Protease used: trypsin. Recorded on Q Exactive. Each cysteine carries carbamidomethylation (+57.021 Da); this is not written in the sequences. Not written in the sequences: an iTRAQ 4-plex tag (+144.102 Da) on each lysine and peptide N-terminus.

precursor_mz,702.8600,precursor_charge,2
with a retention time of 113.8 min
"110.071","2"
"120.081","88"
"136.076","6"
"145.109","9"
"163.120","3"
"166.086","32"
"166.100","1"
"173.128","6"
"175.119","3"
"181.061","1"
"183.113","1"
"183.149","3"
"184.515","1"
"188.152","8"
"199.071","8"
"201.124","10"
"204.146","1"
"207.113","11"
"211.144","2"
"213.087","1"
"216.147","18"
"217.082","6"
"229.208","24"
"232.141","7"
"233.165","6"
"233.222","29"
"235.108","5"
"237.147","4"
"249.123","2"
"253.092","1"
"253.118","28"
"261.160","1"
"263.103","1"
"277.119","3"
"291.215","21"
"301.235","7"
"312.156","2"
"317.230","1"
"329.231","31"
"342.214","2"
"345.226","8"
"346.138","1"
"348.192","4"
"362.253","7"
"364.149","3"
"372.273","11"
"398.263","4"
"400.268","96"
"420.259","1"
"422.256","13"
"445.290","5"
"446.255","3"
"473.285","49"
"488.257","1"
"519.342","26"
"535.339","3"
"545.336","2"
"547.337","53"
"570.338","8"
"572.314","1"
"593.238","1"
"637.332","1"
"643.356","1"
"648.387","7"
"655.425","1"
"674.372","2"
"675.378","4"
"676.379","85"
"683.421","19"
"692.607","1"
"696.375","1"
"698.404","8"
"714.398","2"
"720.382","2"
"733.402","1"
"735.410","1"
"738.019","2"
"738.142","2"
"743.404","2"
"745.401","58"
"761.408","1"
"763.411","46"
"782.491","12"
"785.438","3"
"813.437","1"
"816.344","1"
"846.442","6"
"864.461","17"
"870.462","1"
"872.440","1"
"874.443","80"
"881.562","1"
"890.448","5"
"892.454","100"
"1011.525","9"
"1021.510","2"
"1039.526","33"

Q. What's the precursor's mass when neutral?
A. Mass (neutral) 1403.705 Da, computed as (m/z − 1.00728) × 2.

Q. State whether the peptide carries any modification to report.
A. None to report.

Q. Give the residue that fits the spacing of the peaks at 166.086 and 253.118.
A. Measured gap 87.032 versus residue mass 87.032: a match to serine (S).

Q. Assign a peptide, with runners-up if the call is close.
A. ALAFESEFLSF
Estimated confidence: secure
Lower-ranked matches: nothing close

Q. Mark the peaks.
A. y_1 at 166.086; y_2 at 253.118; b_1 at 216.147; b_2 at 329.231; b_3 at 400.268; b_4 at 547.337; b_5 at 676.379; b_6 at 763.411; b_7 at 892.454; b_8 at 1039.526; y_2-H2O at 235.108; y_3-H2O at 348.192; b_6-H2O at 745.401; b_7-H2O at 874.443; b_8-H2O at 1021.510; a_1 at 188.152; a_2 at 301.235; a_3 at 372.273; a_4 at 519.342; a_5 at 648.387; a_7 at 864.461; a_8 at 1011.525; LS-CO internal at 173.128; LS-H2O internal at 183.113; ES-H2O internal at 199.071; LS internal at 201.124; ES internal at 217.082; FL-CO internal at 233.165; FE-CO internal at 249.123; FL internal at 261.160; FE internal at 277.119; FES-H2O internal at 346.138; FES internal at 364.149; immonium F at 120.081; tag ion at 145.109

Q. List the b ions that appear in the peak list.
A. b1, b2, b3, b4, b5, b6, b7 and b8.

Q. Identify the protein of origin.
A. ATP synthase subunit alpha (atpA, Q5F4Z2), residues 464 to 474.

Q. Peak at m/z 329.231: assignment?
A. m/z 329.231: b_2, the first 2 residues (AL), charge 1+.

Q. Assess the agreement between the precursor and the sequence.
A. Calculated m/z: 702.8620; error: -2.9 ppm.